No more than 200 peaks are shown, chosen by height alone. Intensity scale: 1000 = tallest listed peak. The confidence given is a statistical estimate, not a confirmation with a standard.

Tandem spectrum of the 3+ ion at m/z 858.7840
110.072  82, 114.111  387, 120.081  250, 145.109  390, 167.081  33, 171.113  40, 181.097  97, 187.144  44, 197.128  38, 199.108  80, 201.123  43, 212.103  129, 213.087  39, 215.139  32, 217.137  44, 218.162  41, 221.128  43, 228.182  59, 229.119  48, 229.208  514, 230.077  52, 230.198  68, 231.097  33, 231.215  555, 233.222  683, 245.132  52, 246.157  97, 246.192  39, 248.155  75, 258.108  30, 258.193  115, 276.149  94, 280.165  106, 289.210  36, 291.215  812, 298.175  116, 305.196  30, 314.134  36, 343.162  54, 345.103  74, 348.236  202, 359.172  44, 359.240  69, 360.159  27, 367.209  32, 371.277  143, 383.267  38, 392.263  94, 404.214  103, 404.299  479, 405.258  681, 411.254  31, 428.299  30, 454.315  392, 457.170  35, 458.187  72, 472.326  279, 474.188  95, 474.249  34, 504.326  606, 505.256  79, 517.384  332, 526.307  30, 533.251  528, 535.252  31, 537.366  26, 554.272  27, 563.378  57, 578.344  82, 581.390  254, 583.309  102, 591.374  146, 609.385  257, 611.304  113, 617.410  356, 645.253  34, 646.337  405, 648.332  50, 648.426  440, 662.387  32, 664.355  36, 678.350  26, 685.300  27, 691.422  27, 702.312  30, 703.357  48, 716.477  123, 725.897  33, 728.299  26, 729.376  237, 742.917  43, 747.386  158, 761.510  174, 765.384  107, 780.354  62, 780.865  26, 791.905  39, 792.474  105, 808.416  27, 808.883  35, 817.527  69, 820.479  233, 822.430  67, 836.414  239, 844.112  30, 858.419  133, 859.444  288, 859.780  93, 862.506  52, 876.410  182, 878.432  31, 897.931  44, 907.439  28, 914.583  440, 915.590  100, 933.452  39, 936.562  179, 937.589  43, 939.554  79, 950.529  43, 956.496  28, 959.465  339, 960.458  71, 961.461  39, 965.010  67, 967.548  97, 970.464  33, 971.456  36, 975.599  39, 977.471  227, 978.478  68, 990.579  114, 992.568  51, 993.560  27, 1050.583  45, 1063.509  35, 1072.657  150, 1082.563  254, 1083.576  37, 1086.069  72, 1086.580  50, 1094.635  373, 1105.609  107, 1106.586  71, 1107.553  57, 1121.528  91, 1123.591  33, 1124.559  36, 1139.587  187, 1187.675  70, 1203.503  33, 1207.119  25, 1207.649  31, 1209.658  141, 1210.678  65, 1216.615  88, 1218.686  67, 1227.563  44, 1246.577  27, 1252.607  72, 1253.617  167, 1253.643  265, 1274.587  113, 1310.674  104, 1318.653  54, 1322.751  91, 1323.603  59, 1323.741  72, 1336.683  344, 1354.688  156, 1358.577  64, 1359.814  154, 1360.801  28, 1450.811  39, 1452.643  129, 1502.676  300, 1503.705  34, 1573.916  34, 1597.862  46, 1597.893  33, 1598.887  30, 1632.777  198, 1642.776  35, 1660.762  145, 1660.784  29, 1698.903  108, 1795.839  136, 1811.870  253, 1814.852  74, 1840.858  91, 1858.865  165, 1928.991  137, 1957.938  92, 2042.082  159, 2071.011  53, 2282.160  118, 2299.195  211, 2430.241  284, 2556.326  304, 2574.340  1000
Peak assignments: 291.215: y1 +K[iTRAQ4plex], 348.236: y2 +G, 405.258: y3 +G, 504.326: y4 +V, 617.410: y5 +I, 716.477: y6 +V, 817.527: y7 +T, 914.583: y8 +P, 1072.657: y10 +GT, 1209.658: y11 +D[Cation:Na], 1322.751: y12 +I, 1450.811: y13 +Q, 725.897: y13 2+, 1597.862: y14 +F, 1698.903: y15 +T, 1928.991: y17 +TE, 965.010: y17 2+, 2042.082: y18 +L, 1086.069: y19 2+ +E, 2299.195: y20 +Q, 276.149: b1 +[iTRAQ4plex]-M, 404.214: b2 +Q, 533.251: b3 +E, 646.337: b4 +L, 747.386: b5 +T, 977.471: b7 +ET, 1124.559: b8 +F, 1252.607: b9 +Q, 1502.676: b11 +ID[Cation:Na], 1660.762: b13 +GT, 1858.865: b15 +PT, 1957.938: b16 +V, 2071.011: b17 +I, 956.496: y17-NH3 2+, 2282.160: y20-NH3, 729.376: b5-H2O, 959.465: b7-H2O, 1642.776: b13-H2O, 1840.858: b15-H2O, 248.155: a1, 505.256: a3, 1632.777: a13, 2574.340: parent, 280.165: int PTV-H2O, 298.175: int PTV, 120.081: Imm-F, 145.109: tag ion, 114.111: tag reporter, 915.590: y8 isotope, 978.478: b7 isotope
Best candidate: [iTRAQ4plex]-MQELTETFQIDGTPTVIVGGK[iTRAQ4plex], carrying a sodium ion in place of a proton (+21.982 Da) at an undetermined site
Probability correct: 90%
Measured neutral mass: 2573.330 Da

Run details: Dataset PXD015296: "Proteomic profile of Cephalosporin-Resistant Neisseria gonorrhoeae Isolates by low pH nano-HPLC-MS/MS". The material is from Neisseria gonorrhoeae. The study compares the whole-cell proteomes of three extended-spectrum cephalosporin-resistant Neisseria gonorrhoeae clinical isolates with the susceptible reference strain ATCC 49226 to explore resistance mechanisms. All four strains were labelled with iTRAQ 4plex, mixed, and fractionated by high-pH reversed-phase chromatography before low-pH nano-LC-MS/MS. Sample conditions: material: cells; medium: GC agar; time: 20 h growth; extract: whole-cell lysate, tryptic peptides; itraq channels: reference strain ATCC 49226 (114) and three cephalosporin-resistant clinical isolates (115, 116, 117). Digested with trypsin. Instrument for these spectra: Q Exactive.